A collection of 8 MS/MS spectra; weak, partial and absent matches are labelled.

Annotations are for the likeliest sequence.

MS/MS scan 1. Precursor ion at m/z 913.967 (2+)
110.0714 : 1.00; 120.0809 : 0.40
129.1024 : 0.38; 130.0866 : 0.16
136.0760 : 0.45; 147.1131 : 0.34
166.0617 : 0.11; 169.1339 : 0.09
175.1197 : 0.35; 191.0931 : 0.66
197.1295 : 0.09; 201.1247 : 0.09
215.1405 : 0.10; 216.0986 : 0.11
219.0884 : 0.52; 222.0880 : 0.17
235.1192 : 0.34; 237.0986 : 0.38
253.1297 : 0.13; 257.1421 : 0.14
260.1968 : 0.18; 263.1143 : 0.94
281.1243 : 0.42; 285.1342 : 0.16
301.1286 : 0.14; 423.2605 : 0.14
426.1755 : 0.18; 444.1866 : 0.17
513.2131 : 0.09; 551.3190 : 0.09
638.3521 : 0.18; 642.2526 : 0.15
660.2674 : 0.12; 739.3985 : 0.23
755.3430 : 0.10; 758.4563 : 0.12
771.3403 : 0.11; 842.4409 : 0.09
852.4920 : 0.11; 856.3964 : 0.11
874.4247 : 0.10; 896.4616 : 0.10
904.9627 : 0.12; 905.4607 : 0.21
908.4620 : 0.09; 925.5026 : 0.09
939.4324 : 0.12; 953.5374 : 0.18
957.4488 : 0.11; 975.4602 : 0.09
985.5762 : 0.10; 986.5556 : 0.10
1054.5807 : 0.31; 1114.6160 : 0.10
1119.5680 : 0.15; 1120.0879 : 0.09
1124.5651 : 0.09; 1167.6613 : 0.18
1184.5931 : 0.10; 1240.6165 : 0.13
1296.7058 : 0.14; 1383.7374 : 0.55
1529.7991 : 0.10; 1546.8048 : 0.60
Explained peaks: 110.0714: Imm-H; 129.1024: y1-H2O; 130.0866: y1-NH3; 136.0760: Imm-Y; 147.1131: y1; 197.1295: int LT-H2O; 215.1405: int LT; 216.0986: int SQ; 253.1297: a2; 260.1968: y2; 263.1143: b2-H2O; 281.1243: b2; 301.1286: int HY; 423.2605: y3; 426.1755: b3-H2O; 444.1866: b3; 513.2131: b4-H2O; 551.3190: y4; 638.3521: y5; 642.2526: b5-H2O; 660.2674: b5; 739.3985: y6; 755.3430: b6-H2O; 842.4409: y14^2; 852.4920: y7; 904.9627: p-H2O^2; 905.4607: p-NH3^2; 953.5374: y8; 1054.5807: y9; 1167.6613: y10; 1296.7058: y11; 1383.7374: y12; 1546.8048: y13
Matches:
  (+42.01)-THYSELTTLTSQYIK, probability 90%
PTMs: acetylation on the N-terminus; Matched intensity: 61%; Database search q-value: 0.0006; Protein: Plectin (PLEC, Q15149)

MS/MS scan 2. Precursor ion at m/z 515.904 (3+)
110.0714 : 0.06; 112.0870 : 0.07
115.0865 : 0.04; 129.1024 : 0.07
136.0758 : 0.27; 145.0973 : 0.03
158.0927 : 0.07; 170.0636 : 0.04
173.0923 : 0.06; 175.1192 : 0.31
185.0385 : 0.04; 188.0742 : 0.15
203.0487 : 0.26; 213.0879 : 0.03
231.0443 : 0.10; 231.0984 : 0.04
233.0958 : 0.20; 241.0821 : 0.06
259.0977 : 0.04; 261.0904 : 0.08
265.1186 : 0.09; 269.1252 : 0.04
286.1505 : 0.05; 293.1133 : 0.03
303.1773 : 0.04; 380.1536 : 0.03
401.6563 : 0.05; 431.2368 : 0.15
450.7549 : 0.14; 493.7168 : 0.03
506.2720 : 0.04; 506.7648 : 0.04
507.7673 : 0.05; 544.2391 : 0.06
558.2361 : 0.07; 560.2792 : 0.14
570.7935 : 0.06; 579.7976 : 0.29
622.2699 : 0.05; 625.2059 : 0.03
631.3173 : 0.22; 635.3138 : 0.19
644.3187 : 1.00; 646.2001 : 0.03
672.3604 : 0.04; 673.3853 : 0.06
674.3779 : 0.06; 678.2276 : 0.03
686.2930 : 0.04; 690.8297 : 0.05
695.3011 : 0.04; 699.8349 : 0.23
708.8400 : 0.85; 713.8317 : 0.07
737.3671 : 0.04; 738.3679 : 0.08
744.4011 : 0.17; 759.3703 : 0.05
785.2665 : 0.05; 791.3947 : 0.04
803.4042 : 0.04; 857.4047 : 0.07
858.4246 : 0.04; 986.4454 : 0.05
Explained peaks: 112.0870: Imm-R-NH3; 158.0927: y1-NH3; 175.1192: y1; 213.0879: b2-CH4SO; 286.1505: y2-NH3; 303.1773: y2; 401.6563: b6^2; 431.2368: y3; 450.7549: y7^2; 493.7168: b8^2; 506.2720: y8^2; 558.2361: b9^2; 560.2792: y4; 570.7935: y9^2; 622.2699: b10^2; 631.3173: y5; 635.3138: y10^2; 646.2001: b5; 686.2930: b11^2; 690.8297: y11-H2O^2; 699.8349: y11^2; 744.4011: y6
Matches:
  M(+15.99)EEEE(-18.01)RLAEQQR, probability 55%
  M(+15.99)E(-18.01)EEERLAEQQR, probability 25%
  M(+15.99)EE(-18.01)EERLAEQQR, probability 5%
  another sequence or form, probability 15%
Protein: Plectin (PLEC, Q15149)

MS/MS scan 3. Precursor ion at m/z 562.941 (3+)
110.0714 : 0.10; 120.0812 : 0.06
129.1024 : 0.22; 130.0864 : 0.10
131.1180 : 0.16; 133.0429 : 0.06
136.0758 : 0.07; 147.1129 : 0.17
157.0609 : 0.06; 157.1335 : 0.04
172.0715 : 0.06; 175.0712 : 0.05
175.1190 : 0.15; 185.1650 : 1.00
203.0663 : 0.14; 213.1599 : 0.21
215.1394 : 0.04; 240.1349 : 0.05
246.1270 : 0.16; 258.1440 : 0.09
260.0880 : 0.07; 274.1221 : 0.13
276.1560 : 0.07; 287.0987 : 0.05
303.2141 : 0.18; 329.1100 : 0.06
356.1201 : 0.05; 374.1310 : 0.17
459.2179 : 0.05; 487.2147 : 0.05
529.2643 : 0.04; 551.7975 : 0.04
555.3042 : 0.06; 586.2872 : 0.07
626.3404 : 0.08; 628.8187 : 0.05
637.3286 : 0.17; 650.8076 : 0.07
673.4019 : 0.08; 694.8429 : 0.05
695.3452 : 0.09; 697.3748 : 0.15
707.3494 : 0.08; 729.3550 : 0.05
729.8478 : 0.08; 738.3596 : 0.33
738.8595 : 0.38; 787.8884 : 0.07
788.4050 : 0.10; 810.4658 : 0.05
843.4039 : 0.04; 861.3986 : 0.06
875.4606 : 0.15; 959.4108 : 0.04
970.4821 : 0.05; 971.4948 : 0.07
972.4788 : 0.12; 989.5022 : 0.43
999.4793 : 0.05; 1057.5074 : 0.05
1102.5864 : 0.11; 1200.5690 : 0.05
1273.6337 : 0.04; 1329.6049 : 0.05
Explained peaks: 110.0714: Imm-H; 133.0429: Imm-C(cam); 175.1190: y1; 246.1270: a2; 274.1221: b2; 303.2141: y2; 529.2643: y9^2; 555.3042: y4; 586.2872: y10^2; 626.3404: y5; 650.8076: y11^2; 697.3748: y6; 707.3494: y12^2; 810.4658: y7; 970.4821: y8
Matches:
  LC(+57.02)IENSC(+57.02)IAAHDKR, probability 99%
PTMs: carbamidomethylation on C2 and carbamidomethylation on C7; Matched intensity: 20%; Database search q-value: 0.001; Protein: Transforming growth factor-beta-induced protein ig-h3 (TGFBI, Q15582)

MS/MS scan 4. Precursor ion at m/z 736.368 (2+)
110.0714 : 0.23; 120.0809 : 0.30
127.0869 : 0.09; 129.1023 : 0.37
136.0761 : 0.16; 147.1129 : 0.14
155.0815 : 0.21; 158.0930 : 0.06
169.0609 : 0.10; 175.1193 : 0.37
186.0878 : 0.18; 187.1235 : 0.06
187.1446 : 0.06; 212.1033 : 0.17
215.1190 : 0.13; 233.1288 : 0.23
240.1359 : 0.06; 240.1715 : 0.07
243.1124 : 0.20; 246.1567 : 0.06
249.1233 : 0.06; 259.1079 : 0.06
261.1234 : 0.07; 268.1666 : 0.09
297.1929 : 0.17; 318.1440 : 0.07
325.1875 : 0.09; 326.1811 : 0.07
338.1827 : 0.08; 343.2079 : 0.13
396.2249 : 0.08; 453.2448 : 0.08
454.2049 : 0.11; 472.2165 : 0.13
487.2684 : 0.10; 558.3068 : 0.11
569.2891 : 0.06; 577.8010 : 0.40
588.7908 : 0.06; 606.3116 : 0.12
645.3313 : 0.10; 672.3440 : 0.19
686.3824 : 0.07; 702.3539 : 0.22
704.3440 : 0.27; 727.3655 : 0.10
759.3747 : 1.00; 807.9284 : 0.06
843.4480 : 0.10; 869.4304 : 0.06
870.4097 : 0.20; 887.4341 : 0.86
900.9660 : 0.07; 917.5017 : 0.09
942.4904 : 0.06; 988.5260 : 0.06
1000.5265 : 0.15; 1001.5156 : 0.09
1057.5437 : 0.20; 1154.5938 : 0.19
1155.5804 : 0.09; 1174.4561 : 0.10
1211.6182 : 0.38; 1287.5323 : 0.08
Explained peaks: 120.0809: Imm-F; 127.0869: int GP-CO; 155.0815: int GP; 158.0930: y1-NH3; 175.1193: y1; 186.0878: int QG; 212.1033: int GPG; 233.1288: a2; 243.1124: b2-H2O; 246.1567: y2; 261.1234: b2; 268.1666: int PGL; 318.1440: b3; 325.1875: int GPGL; 326.1811: y3-NH3; 343.2079: y3; 396.2249: int PGLQ; 453.2448: int PGLQG; 454.2049: b5-H2O; 472.2165: b5; 487.2684: y5; 558.3068: y6; 569.2891: y13-NH3^2; 577.8010: y13^2; 606.3116: y14^2; 645.3313: y7; 702.3539: y8; 727.3655: p-H2O^2; 759.3747: y9; 869.4304: y10-H2O; 870.4097: y10-NH3; 887.4341: y10; 1000.5265: y11; 1057.5437: y12; 1154.5938: y13; 1211.6182: y14
Matches:
  (+42.01)-AFGPGLQGGSAGSPAR, probability 80%
  another sequence or form, probability 20%

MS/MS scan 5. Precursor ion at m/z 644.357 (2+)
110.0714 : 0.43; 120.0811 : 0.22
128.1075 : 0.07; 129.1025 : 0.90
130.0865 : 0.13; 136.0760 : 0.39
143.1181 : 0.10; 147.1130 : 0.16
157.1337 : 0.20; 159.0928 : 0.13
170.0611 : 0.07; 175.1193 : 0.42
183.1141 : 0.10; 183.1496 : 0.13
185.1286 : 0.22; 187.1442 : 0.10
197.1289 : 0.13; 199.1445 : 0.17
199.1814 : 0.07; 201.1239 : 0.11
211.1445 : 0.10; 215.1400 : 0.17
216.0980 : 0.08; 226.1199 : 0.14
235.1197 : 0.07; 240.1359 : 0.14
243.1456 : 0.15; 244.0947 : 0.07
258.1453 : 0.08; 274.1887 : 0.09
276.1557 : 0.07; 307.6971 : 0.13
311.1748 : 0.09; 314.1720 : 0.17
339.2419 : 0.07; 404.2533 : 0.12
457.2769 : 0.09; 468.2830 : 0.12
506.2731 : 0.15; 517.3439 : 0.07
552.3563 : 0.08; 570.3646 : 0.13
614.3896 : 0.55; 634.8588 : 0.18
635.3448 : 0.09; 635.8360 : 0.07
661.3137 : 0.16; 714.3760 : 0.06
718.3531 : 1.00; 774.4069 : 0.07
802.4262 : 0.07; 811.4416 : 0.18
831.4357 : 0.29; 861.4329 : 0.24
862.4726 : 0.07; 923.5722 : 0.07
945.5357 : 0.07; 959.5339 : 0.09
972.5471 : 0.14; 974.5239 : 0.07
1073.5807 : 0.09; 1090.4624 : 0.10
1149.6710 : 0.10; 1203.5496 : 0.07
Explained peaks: 159.0928: Imm-W; 175.1193: y1; 187.1442: a2; 197.1289: b2-H2O; 215.1400: b2; 311.1748: b3-H2O; 339.2419: int KLP; 457.2769: b4; 506.2731: y3; 552.3563: b5-H2O; 570.3646: b5; 635.3448: p-H2O^2; 635.8360: p-NH3^2; 718.3531: y5; 831.4357: y6; 959.5339: y7; 1073.5807: y8
Matches:
  LTNKLPDLW(+31.99)R, probability 90%
PTMs: dioxidation on W9; Matched intensity: 31%; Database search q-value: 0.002; Protein: Laminin subunit alpha-3 (LAMA3, Q16787)

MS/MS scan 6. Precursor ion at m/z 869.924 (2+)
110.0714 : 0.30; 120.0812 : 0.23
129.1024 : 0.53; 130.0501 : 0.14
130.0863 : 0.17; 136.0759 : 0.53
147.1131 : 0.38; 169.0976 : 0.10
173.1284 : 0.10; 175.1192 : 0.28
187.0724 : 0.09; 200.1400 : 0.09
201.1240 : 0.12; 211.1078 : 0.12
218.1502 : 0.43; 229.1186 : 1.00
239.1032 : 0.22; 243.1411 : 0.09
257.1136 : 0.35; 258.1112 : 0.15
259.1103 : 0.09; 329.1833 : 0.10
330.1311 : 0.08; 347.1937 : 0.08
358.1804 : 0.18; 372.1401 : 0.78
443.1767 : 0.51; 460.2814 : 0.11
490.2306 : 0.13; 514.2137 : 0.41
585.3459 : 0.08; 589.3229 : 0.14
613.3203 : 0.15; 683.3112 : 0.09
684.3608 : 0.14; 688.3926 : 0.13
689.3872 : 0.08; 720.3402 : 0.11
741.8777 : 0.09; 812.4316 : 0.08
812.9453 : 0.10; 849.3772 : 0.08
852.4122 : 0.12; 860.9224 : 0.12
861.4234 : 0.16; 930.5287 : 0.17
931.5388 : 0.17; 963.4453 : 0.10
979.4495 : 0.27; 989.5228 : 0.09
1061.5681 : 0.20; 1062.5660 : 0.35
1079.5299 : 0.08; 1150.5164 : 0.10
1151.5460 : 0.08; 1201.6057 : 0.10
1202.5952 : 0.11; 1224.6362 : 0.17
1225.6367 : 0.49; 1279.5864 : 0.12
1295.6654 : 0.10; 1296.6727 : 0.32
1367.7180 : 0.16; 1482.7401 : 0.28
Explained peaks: 129.1024: y1-H2O; 130.0863: y1-NH3; 136.0759: Imm-Y; 147.1131: y1; 200.1400: y2-H2O; 201.1240: y2-NH3; 218.1502: y2; 258.1112: b2; 329.1833: y3-H2O; 347.1937: y3; 460.2814: y4; 589.3229: y5; 688.3926: y6; 860.9224: p-H2O^2; 861.4234: p-NH3^2; 930.5287: y8; 931.5388: y8 iso1; 1061.5681: y9; 1150.5164: b10; 1224.6362: y10; 1279.5864: b11; 1295.6654: y11
Matches:
  (+43.01)-DVDAAYMNKVELEAK, probability 75%
  another sequence or form, probability 25%

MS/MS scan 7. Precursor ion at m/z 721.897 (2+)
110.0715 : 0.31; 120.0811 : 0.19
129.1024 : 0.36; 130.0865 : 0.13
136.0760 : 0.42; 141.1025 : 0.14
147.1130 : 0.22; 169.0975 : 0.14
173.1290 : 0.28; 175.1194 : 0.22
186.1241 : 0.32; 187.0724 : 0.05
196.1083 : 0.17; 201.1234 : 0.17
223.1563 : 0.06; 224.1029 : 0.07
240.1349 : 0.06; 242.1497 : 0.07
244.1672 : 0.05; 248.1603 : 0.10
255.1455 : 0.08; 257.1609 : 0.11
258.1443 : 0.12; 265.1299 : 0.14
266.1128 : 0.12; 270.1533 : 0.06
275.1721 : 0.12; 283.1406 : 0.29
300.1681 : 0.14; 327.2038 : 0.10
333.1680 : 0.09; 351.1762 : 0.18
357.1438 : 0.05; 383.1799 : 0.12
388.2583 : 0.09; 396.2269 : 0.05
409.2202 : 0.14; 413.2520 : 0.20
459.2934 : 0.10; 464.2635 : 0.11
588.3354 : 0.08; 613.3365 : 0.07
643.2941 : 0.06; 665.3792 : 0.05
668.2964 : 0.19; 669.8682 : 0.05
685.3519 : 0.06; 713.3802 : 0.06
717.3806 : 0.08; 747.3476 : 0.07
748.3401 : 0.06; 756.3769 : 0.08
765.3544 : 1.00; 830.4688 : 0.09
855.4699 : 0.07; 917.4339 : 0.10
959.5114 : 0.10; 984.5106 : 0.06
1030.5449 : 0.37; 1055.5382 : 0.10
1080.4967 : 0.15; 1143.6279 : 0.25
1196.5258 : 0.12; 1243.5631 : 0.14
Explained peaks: 129.1024: y1-H2O; 130.0865: y1-NH3; 147.1130: y1; 257.1609: y2-H2O; 258.1443: y2-NH3; 275.1721: y2; 283.1406: b2-NH3; 300.1681: b2; 388.2583: y3; 396.2269: b3-NH3; 413.2520: b3; 459.2934: y4; 588.3354: y5; 613.3365: b5; 713.3802: p-NH3^2; 717.3806: y6; 830.4688: y7; 855.4699: b7; 959.5114: y8; 984.5106: b8; 1030.5449: y9; 1055.5382: b9; 1143.6279: y10
Matches:
  NK(+57.02)LAELEEALQK, probability 55%
  (+57.02)-NKLAELEEALQK, probability 20%
  another sequence or form, probability 25%

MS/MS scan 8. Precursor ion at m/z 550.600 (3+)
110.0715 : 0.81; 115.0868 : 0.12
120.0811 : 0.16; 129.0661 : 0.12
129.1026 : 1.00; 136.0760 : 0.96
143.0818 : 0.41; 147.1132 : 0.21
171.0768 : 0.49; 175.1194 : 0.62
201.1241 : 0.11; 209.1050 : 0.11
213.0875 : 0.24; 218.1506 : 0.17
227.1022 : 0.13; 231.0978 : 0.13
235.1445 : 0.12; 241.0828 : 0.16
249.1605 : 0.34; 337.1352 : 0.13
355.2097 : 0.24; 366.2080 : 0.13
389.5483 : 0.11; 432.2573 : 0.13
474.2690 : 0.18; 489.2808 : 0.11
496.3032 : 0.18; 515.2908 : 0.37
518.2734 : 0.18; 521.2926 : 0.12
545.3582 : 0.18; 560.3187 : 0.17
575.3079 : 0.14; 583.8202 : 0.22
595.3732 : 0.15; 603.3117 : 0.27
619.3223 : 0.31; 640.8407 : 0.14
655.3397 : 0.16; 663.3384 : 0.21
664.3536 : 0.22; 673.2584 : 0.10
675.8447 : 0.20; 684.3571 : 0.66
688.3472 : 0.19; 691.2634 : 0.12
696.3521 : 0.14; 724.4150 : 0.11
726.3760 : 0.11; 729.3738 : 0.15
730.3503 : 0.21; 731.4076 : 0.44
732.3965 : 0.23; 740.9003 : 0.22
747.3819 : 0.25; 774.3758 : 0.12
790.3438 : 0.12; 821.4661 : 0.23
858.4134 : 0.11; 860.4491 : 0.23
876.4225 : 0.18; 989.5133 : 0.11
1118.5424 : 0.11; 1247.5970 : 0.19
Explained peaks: 129.1026: y1-H2O; 147.1132: y1; 231.0978: a2; 241.0828: b2-H2O; 337.1352: b5-H2O^2; 366.2080: y6^2; 432.2573: y3; 664.3536: y11-CH4SO^2; 673.2584: b5-H2O; 696.3521: y11^2; 731.4076: y6; 790.3438: b6; 860.4491: y7
Matches:
  (+42.01)-SEM(+15.99)REVEGELERK, probability 40%
  another sequence or form, probability 60%

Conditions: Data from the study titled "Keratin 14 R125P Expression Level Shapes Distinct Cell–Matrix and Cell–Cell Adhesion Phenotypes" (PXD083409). Sample source (organism): Homo sapiens. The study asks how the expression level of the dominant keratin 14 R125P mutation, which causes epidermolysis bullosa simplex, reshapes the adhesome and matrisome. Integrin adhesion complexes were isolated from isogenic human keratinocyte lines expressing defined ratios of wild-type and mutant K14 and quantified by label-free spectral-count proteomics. The sample was digested using trypsin. The peptides were measured on Q Exactive HF.